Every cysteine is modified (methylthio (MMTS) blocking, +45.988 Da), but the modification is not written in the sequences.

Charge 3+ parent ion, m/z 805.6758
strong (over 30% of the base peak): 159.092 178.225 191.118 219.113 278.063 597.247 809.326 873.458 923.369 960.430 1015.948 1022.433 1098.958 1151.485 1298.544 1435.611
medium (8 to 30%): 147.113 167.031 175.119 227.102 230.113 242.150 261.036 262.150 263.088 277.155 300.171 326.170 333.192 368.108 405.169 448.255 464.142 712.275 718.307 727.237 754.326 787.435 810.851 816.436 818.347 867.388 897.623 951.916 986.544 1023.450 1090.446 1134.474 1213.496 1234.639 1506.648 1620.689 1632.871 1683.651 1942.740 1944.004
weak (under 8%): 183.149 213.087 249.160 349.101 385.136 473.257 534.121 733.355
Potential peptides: {"FACQWLNAHFEVNPDCSVSR": "99%"}
Formula: C104H151N29O30S4; Share of listed intensity explained: 76%; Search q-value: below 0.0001; Measured neutral mass: 2414.006 Da; Residues whose order the peaks leave open: S17-V18
Marked peaks: y1 175.119; y2 262.150; y4 448.255; y5 597.247; y6 712.275; y7 809.326; y7^2+ 405.169; y8 923.369; y9 1022.433; y10 1151.485; y11 1298.544; y12 1435.611; y12^2+ 718.307; y13 1506.648; y14 1620.689; y14^2+ 810.851; y15^2+ 867.388; y16^2+ 960.430; y18^2+ 1098.958; y19^2+ 1134.474; b2 219.113; b3 368.108; y16-NH3^2+ 951.916; y17-NH3^2+ 1015.948; y18-NH3^2+ 1090.446; a2 191.118; PD internal 213.087; CQ internal 278.063; WL internal 300.171; ACQ internal 349.101; CQW internal 464.142; imm W 159.092

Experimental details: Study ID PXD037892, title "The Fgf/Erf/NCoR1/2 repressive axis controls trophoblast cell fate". Sample source (organism): Mus musculus. Anti-FLAG M2 co-immunoprecipitation from nuclear extracts of Tbl1x-3xFlag trophoblast stem cells; on-bead trypsin/LysC digestion; nano RSLC coupled to Orbitrap Fusion Lumos or Q Exactive HF. Sample details: strain: TSGFP trophoblast stem cell line; material: trophoblast stem cells; genotype: Tbl1x-3xFlag overexpression; treatment: PD0325901; dose: 3 µM; extract: anti-FLAG co-immunoprecipitation of nuclear extract, on-bead digest; method: Orbitrap Fusion Lumos. Peptides were generated by digestion with trypsin. Fragmentation = HCD.